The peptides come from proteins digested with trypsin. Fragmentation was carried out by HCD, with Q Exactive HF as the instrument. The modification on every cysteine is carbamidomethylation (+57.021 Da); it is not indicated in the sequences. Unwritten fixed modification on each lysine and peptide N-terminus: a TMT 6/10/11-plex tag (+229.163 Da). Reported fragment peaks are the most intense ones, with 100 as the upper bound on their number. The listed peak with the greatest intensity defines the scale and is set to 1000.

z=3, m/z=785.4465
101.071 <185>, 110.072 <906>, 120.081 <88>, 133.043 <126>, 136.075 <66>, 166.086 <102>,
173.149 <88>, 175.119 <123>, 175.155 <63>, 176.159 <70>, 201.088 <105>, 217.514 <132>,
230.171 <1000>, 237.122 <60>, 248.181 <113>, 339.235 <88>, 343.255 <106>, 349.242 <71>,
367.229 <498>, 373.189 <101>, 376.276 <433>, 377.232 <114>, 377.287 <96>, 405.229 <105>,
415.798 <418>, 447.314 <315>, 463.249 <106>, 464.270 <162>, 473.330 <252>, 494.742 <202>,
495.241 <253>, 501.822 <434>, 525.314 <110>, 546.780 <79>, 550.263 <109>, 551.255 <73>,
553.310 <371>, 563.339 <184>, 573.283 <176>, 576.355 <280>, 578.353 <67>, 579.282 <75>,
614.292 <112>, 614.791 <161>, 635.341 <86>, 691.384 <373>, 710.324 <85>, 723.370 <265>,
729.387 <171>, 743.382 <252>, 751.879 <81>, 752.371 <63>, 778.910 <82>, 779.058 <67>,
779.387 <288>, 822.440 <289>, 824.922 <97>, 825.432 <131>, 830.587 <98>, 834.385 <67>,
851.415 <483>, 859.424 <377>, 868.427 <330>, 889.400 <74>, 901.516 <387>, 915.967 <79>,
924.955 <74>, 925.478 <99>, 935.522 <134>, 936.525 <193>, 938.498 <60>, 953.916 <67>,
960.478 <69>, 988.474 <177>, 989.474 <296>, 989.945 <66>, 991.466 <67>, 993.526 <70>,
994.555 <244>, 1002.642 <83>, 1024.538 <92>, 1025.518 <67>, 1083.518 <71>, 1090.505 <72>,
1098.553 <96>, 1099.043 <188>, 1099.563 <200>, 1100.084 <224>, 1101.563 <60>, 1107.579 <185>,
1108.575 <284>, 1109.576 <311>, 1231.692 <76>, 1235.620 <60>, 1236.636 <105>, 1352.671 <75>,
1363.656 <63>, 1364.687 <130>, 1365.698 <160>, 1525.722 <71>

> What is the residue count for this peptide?
The peptide is 14 residues long.

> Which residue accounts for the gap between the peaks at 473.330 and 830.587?
With a residue mass of 357.258, lysine (K) with a TMT 6/10/11-plex tag matches the gap of 357.257.

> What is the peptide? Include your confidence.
{"HWPFQVVNDGDKPK": "99%"}

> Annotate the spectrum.
y1 at 376.276 | y2 at 473.330 | y3 at 830.587 | y3++ at 415.798 | y5 at 1002.642 | y5++ at 501.822 | y12++ at 901.516 | y13++ at 994.555 | b1 at 367.229 | b2 at 553.310 | b5++ at 463.249 | a1 at 339.235 | a2 at 525.314 | internal PFQ at 373.189 | imm(Q) at 101.071 | imm(H) at 110.072 | imm(F) at 120.081 | whole tag at 230.171
Likely also present: FSVCVLGDQQHCDEAK (3+), giving y2 at 447.314 | b2 at 464.270 | b3 at 563.339 | y3 at 576.355 | y4 at 691.384 | b4 at 723.370 | b5 at 822.440 | y5 at 851.415 | b6 at 935.522 | y6 at 988.474 | b8 at 1107.579